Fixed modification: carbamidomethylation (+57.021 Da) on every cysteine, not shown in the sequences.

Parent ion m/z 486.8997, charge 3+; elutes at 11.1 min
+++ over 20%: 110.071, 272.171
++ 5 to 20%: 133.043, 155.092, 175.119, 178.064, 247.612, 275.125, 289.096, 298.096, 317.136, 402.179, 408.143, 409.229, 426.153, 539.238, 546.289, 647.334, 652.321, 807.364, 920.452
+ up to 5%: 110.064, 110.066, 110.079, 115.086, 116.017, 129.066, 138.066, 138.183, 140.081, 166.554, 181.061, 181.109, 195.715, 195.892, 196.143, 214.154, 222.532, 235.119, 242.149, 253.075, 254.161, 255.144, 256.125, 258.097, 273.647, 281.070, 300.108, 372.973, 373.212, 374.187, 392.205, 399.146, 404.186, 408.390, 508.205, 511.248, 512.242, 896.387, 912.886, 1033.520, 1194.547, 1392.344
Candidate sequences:
- HCQIICTHHPR 99%
Mods: only the fixed ones
Chemical formula: C60H95N23O16S2
Calculated mass: 1457.6769 Da
Error: +0.3 ppm
Bonds covered: 9 of 10
Marked peaks: 110.071: H immonium, 133.043: C(cam) immonium, 175.119: y1, 214.154: int(QI-CO), 235.119: int(HP), 242.149: int(QI), 254.161: y2-H2O, 255.144: y2-NH3, 272.171: y2, 273.647: y4++, 275.125: int(HH), 289.096: int(CQ), 298.096: b2, 392.205: y3-NH3, 399.146: int(CTH), 402.179: int(CQI), 404.186: y6++, 408.143: b3-H2O, 409.229: y3, 426.153: b3, 539.238: b4, 546.289: y4, 647.334: y5, 652.321: b5, 807.364: y6, 920.452: y7

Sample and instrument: Digestion enzyme: trypsin. Measured on Q Exactive (HCD).